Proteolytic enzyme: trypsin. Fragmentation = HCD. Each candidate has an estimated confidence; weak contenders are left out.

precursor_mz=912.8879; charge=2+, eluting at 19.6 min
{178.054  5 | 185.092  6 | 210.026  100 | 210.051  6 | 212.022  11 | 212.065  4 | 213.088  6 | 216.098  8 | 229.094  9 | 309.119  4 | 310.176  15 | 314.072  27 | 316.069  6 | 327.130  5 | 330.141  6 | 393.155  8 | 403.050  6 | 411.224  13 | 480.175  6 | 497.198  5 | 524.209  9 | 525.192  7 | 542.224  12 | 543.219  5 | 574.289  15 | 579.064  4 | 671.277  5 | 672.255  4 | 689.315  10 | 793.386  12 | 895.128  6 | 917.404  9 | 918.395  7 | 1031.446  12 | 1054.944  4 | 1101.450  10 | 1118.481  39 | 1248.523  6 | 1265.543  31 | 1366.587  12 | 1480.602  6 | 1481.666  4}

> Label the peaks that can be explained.
213.088 is b2-H2O, 216.098 is int TN, 229.094 is int NN, 310.176 is y2, 327.130 is b3-H2O, 330.141 is int TNN, 411.224 is y3, 542.224 is b5-H2O, 574.289 is y4, 689.315 is y5, 917.404 is y7, 1031.446 is y8, 1101.450 is y9-NH3, 1118.481 is y9, 1248.523 is y10-NH3, 1265.543 is y10, 1366.587 is y11

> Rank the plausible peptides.
ETNNTFSNNNDYTYK
ID confidence: confident, 99%

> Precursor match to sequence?
m/z calculated: 912.8872. Resulting error: +0.8 ppm.

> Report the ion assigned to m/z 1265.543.
You are looking at y10 at m/z 1265.543, which corresponds to the last 10 residues (FSNNNDYTYK), charge 1+.

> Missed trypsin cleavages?
No missed cleavages.